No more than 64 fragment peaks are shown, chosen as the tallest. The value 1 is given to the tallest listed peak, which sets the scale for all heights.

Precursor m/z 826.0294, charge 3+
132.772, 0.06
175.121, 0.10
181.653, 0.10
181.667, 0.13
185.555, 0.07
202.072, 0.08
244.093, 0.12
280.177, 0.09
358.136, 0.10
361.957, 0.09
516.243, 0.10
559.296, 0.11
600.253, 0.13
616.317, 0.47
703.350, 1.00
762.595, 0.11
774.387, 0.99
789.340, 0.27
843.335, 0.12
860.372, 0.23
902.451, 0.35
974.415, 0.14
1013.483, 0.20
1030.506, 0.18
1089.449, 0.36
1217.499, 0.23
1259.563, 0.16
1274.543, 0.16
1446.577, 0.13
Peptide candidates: {"TEERGTDAGGDQGGDQQASGGQQAR": 0.99}
Formula: C93H150N36O44
Mass error: +2.3 ppm
Matched intensity: 82%
Cleavages seen: 13 of 24
Taxon: Mycobacterium tuberculosis
Ion assignments: 175.121 y1 +R, 559.296 y5, 616.317 y6 +G, 703.350 y7 +S, 774.387 y8 +A, 902.451 y9 +Q, 1030.506 y10 +Q, 516.243 b4, 789.340 b7 +GTD, 860.372 b8 +A, 974.415 b10 +GG, 1089.449 b11 +D, 1217.499 b12 +Q, 1446.577 b15 +GGD, 1013.483 y10-NH3, 600.253 b12-H2O++, 244.093 int DQ, 358.136 int GGDQ

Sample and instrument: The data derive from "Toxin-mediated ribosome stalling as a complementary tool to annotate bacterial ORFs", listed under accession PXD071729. The sample analysed here came from Mycobacterium tuberculosis H37Rv. Proteolytic enzyme: trypsin. What were the spectra measured on? Orbitrap Eclipse.